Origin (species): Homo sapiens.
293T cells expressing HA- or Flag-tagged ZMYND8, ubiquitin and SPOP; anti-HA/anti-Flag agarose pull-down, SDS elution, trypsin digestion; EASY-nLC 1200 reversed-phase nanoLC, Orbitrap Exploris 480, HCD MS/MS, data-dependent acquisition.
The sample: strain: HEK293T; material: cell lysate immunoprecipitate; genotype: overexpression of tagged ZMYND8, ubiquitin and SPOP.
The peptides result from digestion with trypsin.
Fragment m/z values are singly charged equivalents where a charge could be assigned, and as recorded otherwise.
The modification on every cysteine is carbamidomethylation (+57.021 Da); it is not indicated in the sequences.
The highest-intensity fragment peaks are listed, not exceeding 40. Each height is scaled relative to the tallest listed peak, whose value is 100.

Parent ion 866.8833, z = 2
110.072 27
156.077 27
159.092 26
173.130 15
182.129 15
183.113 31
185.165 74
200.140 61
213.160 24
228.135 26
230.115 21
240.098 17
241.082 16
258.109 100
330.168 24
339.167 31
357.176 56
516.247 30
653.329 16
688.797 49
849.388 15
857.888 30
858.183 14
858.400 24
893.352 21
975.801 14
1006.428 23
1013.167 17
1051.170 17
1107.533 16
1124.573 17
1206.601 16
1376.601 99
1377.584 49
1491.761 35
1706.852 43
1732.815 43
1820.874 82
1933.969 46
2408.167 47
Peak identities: 110.07 is imm(H) | 156.08 is y1 | 159.09 is imm(W) | 230.12 is a2 | 240.10 is b2-H2O | 241.08 is b2-NH3 | 258.11 is b2 | 339.17 is b3-H2O | 357.18 is b3 | 516.25 is internal SWLE | 688.80 is y11(2+) | 857.89 is prec-H2O(2+) | 893.35 is y7 | 1006.43 is y8 | 1376.60 is y11
Candidate sequences:
  QEVPSWLENMAYEH (85%)
Elemental formula: C77H109N19O25S; Precursor mass error: -2.4 ppm; Share of listed intensity explained: 42%; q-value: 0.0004; Cleavage: one end was not made by the enzyme